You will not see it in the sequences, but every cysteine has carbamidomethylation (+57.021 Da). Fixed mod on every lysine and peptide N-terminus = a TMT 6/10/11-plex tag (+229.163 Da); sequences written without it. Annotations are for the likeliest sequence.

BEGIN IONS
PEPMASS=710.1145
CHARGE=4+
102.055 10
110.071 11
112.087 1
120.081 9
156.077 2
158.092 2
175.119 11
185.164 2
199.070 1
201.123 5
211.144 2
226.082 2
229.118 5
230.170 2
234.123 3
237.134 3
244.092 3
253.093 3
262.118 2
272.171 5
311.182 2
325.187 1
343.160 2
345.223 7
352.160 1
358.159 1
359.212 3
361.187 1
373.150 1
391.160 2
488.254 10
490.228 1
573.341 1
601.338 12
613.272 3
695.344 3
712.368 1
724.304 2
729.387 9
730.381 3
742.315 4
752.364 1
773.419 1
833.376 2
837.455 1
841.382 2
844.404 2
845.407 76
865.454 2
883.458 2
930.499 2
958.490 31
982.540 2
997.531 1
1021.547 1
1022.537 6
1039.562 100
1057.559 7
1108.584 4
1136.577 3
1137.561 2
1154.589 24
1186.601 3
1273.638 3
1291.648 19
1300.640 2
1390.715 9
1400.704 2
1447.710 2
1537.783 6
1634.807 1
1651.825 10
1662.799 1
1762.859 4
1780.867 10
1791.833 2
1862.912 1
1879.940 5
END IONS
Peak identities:
1039.56  y10
845.41  b5
958.49  b6
1154.59  y11
1291.65  y12
601.34  b3
175.12  y1
110.07  imm H
488.25  b2
1780.87  y16
1651.83  y15
102.06  imm E
729.39  y7
1390.72  y13
120.08  imm F
1057.56  b7
345.22  y3
1537.78  y14
1022.54  y10-NH3
201.12  internal-DI-CO
229.12  internal-DI
1879.94  y17
1762.86  y16-H2O
244.09  internal-EN
253.09  internal-HN[Deamidated]
1186.60  b8
1273.64  y12-H2O
359.21  b1
1136.58  y11-H2O
730.38  b4
234.12  internal-NF-CO
237.13  internal-VH
262.12  internal-NF
1447.71  b10
1300.64  b9
226.08  internal-EN-H2O
391.16  internal-ENF
1137.56  y11-NH3
343.16  internal-VEN
930.50  a6
230.17  tag ion
311.18  internal-GPR
982.54  y9
158.09  y1-NH3
352.16  internal-VHN[Deamidated]
1634.81  y15-NH3
490.23  internal-VENF
1862.91  y17-NH3
112.09  imm R-NH3
573.34  a3
1021.55  y10-H2O
361.19  internal-NFV
373.15  internal-ENF-H2O
358.16  internal-LED
712.37  b4-H2O
Interpretation: EELEDIVENFVHN[Deamidated]GPRPASEGIR (near certain)
Modifications: deamidation on N13
Precursor error: +3.3 ppm
Share of listed intensity explained: 91%
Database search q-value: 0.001
From protein: Class II aldolase/adducin N-terminal domain-containing protein (NEMVEDRAFT_v1g99928, A7S0I1)
Protein's organism: Nematostella vectensis
Residues the ladder does not order: P15-R16, P17-E20, G21-I22

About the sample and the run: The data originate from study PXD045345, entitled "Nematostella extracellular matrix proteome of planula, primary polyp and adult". Organism of origin: Nematostella vectensis. The sample: material: decellularized mesoglea (extracellular matrix). Proteolytic enzyme: trypsin. Recorded on Q Exactive.